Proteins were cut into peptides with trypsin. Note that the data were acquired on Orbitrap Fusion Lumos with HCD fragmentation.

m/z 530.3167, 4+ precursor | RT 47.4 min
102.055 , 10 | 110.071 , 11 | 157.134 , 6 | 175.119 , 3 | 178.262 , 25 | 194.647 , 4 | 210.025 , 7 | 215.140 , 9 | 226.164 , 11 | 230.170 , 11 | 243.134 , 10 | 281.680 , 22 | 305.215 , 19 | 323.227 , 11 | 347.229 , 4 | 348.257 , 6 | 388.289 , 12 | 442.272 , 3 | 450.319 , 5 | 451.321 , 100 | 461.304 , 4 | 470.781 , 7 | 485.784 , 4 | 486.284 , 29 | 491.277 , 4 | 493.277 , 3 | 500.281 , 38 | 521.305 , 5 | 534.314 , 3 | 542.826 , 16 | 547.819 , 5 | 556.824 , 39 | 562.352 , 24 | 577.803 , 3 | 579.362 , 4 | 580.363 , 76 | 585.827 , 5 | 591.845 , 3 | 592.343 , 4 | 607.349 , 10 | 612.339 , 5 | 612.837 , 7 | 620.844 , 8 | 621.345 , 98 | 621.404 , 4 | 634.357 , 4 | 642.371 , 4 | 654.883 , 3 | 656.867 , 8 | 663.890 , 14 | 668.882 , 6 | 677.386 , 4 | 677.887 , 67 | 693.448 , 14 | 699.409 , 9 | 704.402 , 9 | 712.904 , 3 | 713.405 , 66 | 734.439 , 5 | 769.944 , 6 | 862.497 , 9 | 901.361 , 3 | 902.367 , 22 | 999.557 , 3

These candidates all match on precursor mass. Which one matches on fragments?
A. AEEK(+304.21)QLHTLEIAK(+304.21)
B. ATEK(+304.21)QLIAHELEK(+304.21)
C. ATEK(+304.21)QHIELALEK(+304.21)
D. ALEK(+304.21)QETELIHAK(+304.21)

Which one? C, ATEK(+304.21)QHIELALEK(+304.21).

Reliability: 0.99
Peak annotations: 451.321 y_1, 226.164 y_1++, 580.363 y_2, 693.448 y_3, 347.229 y_3++, 734.439 b_4, 862.497 b_5, 999.557 b_6, 500.281 b_6++, 556.824 b_7++, 621.345 b_8++, 677.887 b_9++, 713.405 b_10++, 769.944 b_11++, 562.352 y_2-H2O, 281.680 y_2-H2O++, 491.277 b_6-H2O++, 547.819 b_7-H2O++, 612.339 b_8-H2O++, 612.837 b_8-NH3++, 668.882 b_9-H2O++, 704.402 b_10-H2O++, 215.140 int(IE-CO), 243.134 int(IE), 493.277 int(HIEL), 102.055 imm. E, 110.071 imm. H, 305.215 whole tag